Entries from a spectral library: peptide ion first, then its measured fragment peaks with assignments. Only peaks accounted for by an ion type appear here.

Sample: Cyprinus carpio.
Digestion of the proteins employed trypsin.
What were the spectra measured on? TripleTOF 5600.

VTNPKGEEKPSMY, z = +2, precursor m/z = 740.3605
> (173.131 14.2) a2
> (185.093 21.4) int(PS)
> (201.121 21.4) b2
> (226.156 70.7) int(PK)
> (297.160 42.7) b3-H2O
> (313.122 49.8) y2
> (316.134 28.5) int(PSM)
> (497.208 100.0) y4
> (534.752 21.4) y9++
> (541.264 33.5) int(PKGEE)
> (583.282 42.7) y10++
> (625.297 35.6) y5
> (640.307 49.8) y11++
> (669.361 57.0) int(PKGEEK)
> (726.367 35.6) b7
> (855.411 21.8) b8
> (922.413 14.2) y8-H2O
> (940.413 64.1) y8
> (966.503 14.2) b9-NH3
> (983.527 64.1) b9
> (1165.564 71.6) y10
How sure: 99%